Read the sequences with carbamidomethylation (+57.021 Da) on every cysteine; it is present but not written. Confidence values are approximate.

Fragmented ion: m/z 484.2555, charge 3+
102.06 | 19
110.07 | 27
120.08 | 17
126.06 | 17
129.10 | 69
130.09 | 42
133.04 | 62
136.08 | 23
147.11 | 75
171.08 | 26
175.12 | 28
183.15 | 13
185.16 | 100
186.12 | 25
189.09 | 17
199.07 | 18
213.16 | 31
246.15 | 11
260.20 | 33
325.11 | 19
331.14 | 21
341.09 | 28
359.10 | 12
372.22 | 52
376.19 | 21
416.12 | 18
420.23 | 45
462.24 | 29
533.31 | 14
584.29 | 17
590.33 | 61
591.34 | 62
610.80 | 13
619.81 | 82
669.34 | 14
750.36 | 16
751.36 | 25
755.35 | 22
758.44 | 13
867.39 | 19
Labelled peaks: 102.06 immonium E, 110.07 immonium H, 129.10 y1-H2O, 130.09 y1-NH3, 147.11 y1, 185.16 a2, 213.16 b2, 372.22 y4, 584.29 y11++, 610.80 y12-H2O++, 619.81 y12++, 669.34 y13++
Candidate sequences:
  IVATEDHEALPGAK (prob. 90%)
PTMs: none; Elemental formula: C63H103N17O22; Calculated monoisotopic mass: 1449.7464 Da; Mass error: -1.2 ppm; Share of listed intensity explained: 43%; From protein: N-acetylaspartate synthetase (Nat8l, Q3UGX3); Residues: 14-27; Species: Mus musculus
Probable co-eluting peptide: ESCGLCLK/2 at m/z 483.72, with 260.20 y2, 420.23 y3, 533.31 y4, 590.33 y5, 750.36 y6

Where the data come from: Sampled organism(s): Mus musculus. Experimental condition: genotype: wild type; material: forebrain; extract: integral membrane fraction (carbonate-extracted); time: adult. The sample was digested using trypsin.